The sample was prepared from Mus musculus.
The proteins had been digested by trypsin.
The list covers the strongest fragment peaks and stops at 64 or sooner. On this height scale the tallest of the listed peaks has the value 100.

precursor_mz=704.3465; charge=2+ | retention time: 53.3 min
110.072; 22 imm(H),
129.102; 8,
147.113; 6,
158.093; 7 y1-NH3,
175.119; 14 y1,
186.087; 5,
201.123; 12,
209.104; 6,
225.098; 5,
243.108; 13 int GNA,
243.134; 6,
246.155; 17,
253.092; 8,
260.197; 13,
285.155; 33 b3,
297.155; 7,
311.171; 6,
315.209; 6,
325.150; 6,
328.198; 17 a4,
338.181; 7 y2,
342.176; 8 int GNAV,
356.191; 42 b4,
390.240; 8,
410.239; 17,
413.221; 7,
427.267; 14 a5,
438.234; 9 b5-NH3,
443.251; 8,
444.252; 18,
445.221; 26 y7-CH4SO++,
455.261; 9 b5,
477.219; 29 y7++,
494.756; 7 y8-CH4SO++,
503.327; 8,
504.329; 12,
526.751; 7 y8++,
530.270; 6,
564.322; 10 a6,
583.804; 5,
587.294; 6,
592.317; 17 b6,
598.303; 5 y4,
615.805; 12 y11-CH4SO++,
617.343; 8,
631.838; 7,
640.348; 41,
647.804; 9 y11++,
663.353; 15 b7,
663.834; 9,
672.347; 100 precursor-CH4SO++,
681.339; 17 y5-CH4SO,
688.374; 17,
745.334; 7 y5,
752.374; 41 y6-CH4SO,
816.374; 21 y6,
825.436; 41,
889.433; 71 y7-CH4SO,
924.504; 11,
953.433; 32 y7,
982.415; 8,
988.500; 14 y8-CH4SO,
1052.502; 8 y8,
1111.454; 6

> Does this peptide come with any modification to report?
Yes, this peptide carries oxidation on M8 and oxidation on M10.

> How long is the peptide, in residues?
The peptide has 12 residues.

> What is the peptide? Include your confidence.
1) LGNAVHAM(ox)IM(ox)YR	99%

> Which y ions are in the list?
y1, y2, y4, y5, y6, y7, y8 and y11.

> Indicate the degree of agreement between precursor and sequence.
From the calculated m/z, 704.3472, an error of -1.0 ppm follows.

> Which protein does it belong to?
Carnitine O-palmitoyltransferase 1, muscle isoform (Cpt1b, Q924X2), residues 274 to 285.